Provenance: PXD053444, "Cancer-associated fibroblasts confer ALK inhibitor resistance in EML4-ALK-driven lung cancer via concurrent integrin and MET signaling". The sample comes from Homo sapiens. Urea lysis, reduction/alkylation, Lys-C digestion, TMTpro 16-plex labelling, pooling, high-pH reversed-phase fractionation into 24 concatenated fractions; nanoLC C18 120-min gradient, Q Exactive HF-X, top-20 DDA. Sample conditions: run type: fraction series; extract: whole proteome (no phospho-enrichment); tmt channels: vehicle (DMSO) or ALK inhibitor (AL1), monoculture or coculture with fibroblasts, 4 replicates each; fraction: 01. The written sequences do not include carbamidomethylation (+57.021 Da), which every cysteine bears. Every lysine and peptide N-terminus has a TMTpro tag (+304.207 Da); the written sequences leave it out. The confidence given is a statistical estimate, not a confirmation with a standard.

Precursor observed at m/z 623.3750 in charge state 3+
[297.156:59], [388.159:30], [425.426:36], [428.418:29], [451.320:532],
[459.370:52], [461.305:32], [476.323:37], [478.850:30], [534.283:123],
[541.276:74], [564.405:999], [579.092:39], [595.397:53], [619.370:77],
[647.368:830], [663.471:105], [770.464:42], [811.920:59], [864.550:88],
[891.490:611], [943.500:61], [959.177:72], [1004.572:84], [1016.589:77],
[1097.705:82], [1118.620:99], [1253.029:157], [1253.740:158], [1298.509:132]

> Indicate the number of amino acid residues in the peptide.
It has 11 residues.

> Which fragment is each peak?
* 451.320 = y1
* 534.283 = b2
* 564.405 = y2
* 619.370 = a3
* 647.368 = b3
* 663.471 = y3
* 864.550 = y5
* 891.490 = b5
* 1004.572 = b6
* 1118.620 = b7

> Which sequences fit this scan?
DNLPFLNSVLK
Probability correct: 99%

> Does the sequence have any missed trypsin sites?
Zero missed sites.

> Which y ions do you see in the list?
y1, y2, y3 and y5.